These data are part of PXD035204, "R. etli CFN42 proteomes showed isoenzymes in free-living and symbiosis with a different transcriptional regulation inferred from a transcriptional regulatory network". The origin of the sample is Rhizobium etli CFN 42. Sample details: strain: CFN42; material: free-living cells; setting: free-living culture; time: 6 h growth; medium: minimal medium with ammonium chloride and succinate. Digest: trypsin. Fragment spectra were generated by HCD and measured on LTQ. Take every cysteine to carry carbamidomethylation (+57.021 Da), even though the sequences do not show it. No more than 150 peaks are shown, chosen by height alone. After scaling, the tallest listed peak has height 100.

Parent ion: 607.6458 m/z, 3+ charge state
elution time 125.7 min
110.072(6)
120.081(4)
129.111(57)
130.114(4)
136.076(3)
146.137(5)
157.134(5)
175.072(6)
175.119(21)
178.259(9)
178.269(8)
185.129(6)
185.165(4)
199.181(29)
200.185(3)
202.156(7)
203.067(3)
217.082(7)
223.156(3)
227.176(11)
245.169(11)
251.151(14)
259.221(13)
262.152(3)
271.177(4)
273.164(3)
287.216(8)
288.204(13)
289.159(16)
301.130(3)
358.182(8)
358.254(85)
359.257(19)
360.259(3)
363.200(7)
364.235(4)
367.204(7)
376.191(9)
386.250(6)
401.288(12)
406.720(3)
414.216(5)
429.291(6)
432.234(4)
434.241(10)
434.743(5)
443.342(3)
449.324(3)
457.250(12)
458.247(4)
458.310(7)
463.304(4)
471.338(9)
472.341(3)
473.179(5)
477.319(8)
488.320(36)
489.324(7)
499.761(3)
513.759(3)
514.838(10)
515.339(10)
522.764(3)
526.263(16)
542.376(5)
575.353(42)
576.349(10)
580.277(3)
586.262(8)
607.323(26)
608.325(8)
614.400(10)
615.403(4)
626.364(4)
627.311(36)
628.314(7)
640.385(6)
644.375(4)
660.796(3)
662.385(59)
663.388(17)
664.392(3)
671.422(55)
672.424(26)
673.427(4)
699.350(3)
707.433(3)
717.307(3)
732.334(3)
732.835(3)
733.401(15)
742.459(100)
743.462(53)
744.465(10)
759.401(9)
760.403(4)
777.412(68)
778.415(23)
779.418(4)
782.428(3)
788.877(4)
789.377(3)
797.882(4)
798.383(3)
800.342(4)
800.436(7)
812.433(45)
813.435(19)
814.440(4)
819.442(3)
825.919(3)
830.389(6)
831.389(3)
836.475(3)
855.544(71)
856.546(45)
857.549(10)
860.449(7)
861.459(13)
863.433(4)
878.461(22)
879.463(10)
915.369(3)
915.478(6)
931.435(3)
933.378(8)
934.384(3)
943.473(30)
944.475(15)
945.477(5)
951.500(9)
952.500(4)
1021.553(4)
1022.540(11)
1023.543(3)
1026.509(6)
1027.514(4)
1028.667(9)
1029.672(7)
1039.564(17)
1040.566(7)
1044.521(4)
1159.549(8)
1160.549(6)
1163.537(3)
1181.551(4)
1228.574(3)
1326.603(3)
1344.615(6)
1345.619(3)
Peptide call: LILHYGDMTDSSSLIR (confidence 99%)
Monoisotopic mass: 1819.9138 Da
Bond coverage: 12 of 15
Source protein: GDP-mannose 4,6-dehydratase (noeL1, Q2KC60)
Organism: Rhizobium etli
Residues the ladder does not order: L3-H4, G6-D7
Assignments: 777.412 -> y7 | 662.385 -> y6 | 812.433 -> b7 | 575.353 -> y5 | 488.320 -> y4 | 943.473 -> b8 | 199.181 -> a2 | 778.415 -> y7 isotope | 878.461 -> y8 | 175.119 -> y1 | 813.435 -> b7 isotope | 663.388 -> y6 isotope | 944.475 -> b8 isotope | 288.204 -> y2 | 401.288 -> y3 | 227.176 -> b2 | 879.463 -> y8 isotope | 759.401 -> y7-H2O | 477.319 -> b4 | 1159.549 -> b10 | 489.324 -> y4 isotope | 860.449 -> y8-H2O | 110.072 -> immonium H | 640.385 -> b5 | 1026.509 -> b9-H2O | 1344.615 -> y12 | 915.478 -> a8 | 1160.549 -> b10 isotope | 473.179 -> internal HYGD | 945.477 -> b8 2nd isotope | 414.216 -> internal LHY | 779.418 -> y7 2nd isotope | 1044.521 -> b9 | 364.235 -> internal ILH | 797.882 -> y14 2+ | 644.375 -> y6-H2O | 814.440 -> b7 2nd isotope | 1181.551 -> y11 | 788.877 -> y14-H2O 2+ | 1027.514 -> b9-H2O isotope | 760.403 -> y7-H2O isotope | 271.177 -> y2-NH3 | 1326.603 -> y12-H2O | 522.764 -> b9 2+ | 406.720 -> b7 2+ | 449.324 -> a4 | 1345.619 -> y12 isotope | 200.185 -> a2 isotope | 798.383 -> y14 2+ isotope | 732.334 -> y13-H2O 2+ | 1228.574 -> b11-H2O | 732.835 -> y13-H2O 2+ isotope | 789.377 -> y14-H2O 2+ isotope | 513.759 -> b9-H2O 2+ | 136.076 -> immonium Y | 580.277 -> b10 2+ | 664.392 -> y6 2nd isotope | 1163.537 -> y11-H2O